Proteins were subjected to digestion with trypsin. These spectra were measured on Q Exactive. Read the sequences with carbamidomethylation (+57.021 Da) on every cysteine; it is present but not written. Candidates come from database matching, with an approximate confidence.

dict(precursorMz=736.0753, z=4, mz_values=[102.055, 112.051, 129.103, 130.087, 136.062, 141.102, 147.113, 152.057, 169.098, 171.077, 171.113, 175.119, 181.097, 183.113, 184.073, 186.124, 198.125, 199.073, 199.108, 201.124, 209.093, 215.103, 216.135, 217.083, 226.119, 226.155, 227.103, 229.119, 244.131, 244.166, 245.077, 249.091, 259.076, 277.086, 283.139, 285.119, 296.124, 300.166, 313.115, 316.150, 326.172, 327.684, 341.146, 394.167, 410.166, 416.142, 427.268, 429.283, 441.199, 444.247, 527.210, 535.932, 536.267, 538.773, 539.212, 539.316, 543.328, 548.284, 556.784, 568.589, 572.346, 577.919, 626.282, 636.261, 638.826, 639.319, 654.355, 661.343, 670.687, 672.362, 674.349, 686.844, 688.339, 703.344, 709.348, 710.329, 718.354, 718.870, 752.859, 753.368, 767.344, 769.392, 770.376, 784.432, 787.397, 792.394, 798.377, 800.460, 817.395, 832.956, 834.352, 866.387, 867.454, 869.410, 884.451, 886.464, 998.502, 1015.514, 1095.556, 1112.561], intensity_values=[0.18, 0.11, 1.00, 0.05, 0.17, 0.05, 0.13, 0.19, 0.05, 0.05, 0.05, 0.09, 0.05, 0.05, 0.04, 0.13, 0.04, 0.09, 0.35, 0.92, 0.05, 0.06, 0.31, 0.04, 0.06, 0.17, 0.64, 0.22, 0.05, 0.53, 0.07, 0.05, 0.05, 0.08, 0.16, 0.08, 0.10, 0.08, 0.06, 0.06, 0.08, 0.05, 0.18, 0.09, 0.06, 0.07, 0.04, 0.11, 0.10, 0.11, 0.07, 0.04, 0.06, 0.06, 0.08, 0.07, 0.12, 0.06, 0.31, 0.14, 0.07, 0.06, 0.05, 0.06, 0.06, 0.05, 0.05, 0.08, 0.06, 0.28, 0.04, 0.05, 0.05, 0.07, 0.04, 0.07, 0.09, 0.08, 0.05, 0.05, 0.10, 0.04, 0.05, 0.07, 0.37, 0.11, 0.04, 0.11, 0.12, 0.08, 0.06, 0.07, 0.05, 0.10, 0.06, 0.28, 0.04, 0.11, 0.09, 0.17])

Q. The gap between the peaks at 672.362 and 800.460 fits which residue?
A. Observed 128.098, residue mass 128.095, matched to lysine (K).

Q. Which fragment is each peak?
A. immonium E 102.06; y1-18 129.10; y1-17 130.09; y1 147.11; a2 201.12; y2-18 226.16; b2 229.12; y2 244.17; int. NGK 300.17; b3 316.15; int. PEV 326.17; y6-18^2 327.68; int. PEN 341.15; int. DENG 416.14; y4 429.28; int. PEVD 441.20; b4 444.25; b5-18 539.32; y5 543.33; b10-98^2 548.28; y10^2 556.78; b6-18 654.36; b12-98^2 661.34; b6 672.36; b12^2 710.33; b13-98^2 718.35; b13^2 767.34; y7-18 769.39; y7-17 770.38; y7 787.40; b7 800.46; b15-98^2 866.39; y8 886.46; y9 1015.51; y10 1112.56

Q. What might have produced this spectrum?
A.
1. DISKLDKPS(ph)EPENS(ph)EPEVDENGKPK (prob. 98%)

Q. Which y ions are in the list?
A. y1, y2, y4, y5, y7, y8, y9 and y10.